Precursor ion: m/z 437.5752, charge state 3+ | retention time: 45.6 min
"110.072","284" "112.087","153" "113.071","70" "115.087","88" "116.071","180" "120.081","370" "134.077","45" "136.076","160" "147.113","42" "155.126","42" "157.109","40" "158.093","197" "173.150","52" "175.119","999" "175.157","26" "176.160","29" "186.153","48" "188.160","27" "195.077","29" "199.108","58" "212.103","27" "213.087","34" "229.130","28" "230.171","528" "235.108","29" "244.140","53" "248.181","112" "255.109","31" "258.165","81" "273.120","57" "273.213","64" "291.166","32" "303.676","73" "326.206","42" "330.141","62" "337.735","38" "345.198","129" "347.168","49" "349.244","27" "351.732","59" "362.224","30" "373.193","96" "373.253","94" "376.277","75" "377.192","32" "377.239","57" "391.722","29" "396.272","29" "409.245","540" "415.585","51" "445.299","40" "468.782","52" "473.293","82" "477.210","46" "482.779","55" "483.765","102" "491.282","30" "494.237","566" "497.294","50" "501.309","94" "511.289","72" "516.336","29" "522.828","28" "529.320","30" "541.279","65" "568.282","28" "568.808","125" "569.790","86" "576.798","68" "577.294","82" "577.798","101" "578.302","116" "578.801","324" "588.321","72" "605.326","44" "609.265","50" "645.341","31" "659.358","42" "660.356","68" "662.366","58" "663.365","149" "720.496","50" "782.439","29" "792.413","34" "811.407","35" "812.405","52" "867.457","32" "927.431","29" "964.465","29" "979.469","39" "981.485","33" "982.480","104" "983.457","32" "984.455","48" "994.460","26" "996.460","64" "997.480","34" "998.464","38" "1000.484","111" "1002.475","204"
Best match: (+229.16)-DK(+229.16)DFGDR
Assignment confidence: 99%
Formula: C51[13C]8H93N13[15N]2O18
Share of listed intensity explained: 45%
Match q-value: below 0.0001
Taxon: Drosophila melanogaster
Residues whose order the peaks leave open: none
Annotation:
112.09  Imm-R-NH3
120.08  Imm-F
157.11  y1-H2O
158.09  y1-NH3
175.12  y1
230.17  tag ion
273.12  y2-NH3
330.14  y3-NH3
345.20  b1
347.17  y3
351.73  b2++
409.25  b3++
477.21  y4-NH3
482.78  b4++
483.77  y6++
494.24  y4
511.29  b5++
568.81  b6++
609.27  y5

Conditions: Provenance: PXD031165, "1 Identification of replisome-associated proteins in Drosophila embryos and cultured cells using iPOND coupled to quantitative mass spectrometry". The specimen is from Drosophila melanogaster. Experimental condition: extract: iPOND streptavidin pull-down of EdU-labelled nascent chromatin; multiplexed conditions: EdU pulse and thymidine chase replicates. Enzyme: trypsin. Peptides were fragmented with HCD.